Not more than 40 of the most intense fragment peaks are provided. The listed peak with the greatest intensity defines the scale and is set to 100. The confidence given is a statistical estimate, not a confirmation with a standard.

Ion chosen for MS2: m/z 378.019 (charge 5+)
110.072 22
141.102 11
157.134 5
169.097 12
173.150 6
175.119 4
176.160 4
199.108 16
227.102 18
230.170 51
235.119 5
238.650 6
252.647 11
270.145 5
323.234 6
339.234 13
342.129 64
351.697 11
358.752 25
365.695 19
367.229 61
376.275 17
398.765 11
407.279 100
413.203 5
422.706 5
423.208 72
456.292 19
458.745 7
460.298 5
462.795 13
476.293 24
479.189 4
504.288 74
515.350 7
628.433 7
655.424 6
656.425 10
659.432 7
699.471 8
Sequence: [TMT6plex]-HHPEDVEPALRK[TMT6plex], probability 99%
Modified residues: a TMT 6/10/11-plex tag on the N-terminus and a TMT 6/10/11-plex tag on K12
Formula: C78[13C]8H138N22[15N]2O23
Measured neutral mass: 1885.059 Da
Order not shown by the fragments: P3-E4, V6-E7, L10-R11
Assigned peaks: y5++ at 407.279, b2 at 504.288, b5++ at 423.208, internal PED at 342.129, b1 at 367.229, intact tag at 230.170, y4++ at 358.752, a2 at 476.293, imm(H) at 110.072, b4++ at 365.695, internal PE at 227.102, y1 at 376.275, internal PE-CO at 199.108, y6-H2O++ at 462.795, a1 at 339.234, internal PA at 169.097, b2++ at 252.647, internal PA-CO at 141.102, y5-NH3++ at 398.765, y4-NH3 at 699.471, y2-NH3 at 515.350, y3-NH3 at 628.433, y3++ at 323.234, internal HP at 235.119, internal HPED at 479.189

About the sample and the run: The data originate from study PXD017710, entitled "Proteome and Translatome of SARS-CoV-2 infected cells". Sample species: Homo sapiens. Recorded for this sample: run type: fraction series; material: cells; fraction: 3. Enzyme used for proteolysis: trypsin. Mass spectrometer Q Exactive HF, fragmentation HCD.